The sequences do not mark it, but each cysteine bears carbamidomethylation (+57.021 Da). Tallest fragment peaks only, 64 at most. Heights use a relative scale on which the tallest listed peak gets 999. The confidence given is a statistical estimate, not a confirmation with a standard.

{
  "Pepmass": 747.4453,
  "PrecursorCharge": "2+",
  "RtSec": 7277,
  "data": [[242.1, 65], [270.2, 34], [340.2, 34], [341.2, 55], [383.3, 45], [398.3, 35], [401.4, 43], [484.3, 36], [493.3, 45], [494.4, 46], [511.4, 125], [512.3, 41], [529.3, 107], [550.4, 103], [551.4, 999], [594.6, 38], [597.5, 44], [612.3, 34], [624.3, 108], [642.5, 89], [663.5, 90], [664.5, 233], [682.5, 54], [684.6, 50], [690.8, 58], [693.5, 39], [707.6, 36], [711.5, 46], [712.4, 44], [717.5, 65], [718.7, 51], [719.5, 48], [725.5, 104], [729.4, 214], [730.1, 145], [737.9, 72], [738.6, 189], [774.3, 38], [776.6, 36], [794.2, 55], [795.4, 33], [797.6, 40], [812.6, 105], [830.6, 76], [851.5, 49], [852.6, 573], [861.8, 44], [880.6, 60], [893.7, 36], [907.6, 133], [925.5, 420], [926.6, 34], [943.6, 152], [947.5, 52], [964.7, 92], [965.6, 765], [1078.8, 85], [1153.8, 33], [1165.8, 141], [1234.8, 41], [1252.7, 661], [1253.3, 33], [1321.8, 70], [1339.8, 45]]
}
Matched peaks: y2 +WK[Label:13C(6)15N(2)] 341.2, y4 +PL 551.4, y5 +I 664.5, y7 +TS 852.6, y8 +L 965.6, y9 +I 1078.8, y10 +S 1165.8, y11 +S 1252.7, b2 +IQ 242.1, b5 +SSI 529.3, b6 +L 642.5, b8 +TS 830.6, b9 +I 943.6, b11 +PL 1153.8, b12 +W 1339.8, y8-H2O 947.5, y11-H2O 1234.8, b4-H2O 398.3, b5-H2O 511.4, b6-H2O 624.3, b7-H2O 725.5, b8-H2O 812.6, b9-H2O 925.5, b12-H2O 1321.8, parent-H2O++ 738.6
Matches:
1. IQSSILTSIPLWK[Label:13C(6)15N(2)] (confidence 98%)
Elemental formula: C64[13C]6H116N14[15N]2O19
Mass error: +1.1 ppm
Intensity explained: 70%
Backbone bonds with an ion: 9 of 12
Species: Staphylococcus aureus
Measured neutral mass: 1492.876 Da
Order not shown by the fragments: I1-Q2, T7-S8, P10-L11

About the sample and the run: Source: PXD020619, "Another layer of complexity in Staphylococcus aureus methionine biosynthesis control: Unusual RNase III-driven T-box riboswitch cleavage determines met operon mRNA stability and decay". Sample: Staphylococcus aureus subsp. aureus str. Newman. The sample was digested using trypsin. Dissociation method: CID. MS2 resolution: low (0.5 m/z tolerance).